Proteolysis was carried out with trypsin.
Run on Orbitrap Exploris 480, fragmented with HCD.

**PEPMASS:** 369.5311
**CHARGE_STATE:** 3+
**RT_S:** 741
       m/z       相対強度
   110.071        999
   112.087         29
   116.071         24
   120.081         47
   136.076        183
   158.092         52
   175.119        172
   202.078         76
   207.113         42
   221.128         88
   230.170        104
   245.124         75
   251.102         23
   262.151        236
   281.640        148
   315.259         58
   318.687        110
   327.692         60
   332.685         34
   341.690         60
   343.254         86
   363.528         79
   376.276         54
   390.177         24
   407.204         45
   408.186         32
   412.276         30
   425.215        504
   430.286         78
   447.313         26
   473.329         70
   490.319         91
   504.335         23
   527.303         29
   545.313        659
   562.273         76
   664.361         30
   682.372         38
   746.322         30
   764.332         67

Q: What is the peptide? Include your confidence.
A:
1. [TMT6plex]-ISDHYSR, 0.99

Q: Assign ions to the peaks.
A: 110.07 (H immonium), 112.09 (R-NH3 immonium), 136.08 (Y immonium), 158.09 (y1-NH3+), 175.12 (y1+), 230.17 (intact tag), 245.12 (y2-NH3+), 251.10 (int. YS), 262.15 (y2+), 281.64 (y4++), 315.26 (a1+), 332.69 (b4-H2O++), 341.69 (b4++), 343.25 (b1+), 363.53 (parent-H2O+++), 407.20 (y3-H2O+), 408.19 (y3-NH3+), 412.28 (b2-H2O+), 425.22 (y3+), 430.29 (b2+), 527.30 (b3-H2O+), 545.31 (b3+), 562.27 (y4+), 664.36 (b4-H2O+), 682.37 (b4+), 746.32 (y6-H2O+), 764.33 (y6+)

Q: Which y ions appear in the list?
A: y1, y2, y3, y4 and y6.

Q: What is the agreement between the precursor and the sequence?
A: Against the calculated m/z of 369.5312, the error is -0.4 ppm.

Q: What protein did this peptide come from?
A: Branched-chain-amino-acid aminotransferase (EG352_01560, A0A1Z3VZA7, Chryseobacterium indologenes), residues 173 to 179; number of other genes with the same peptide: 5.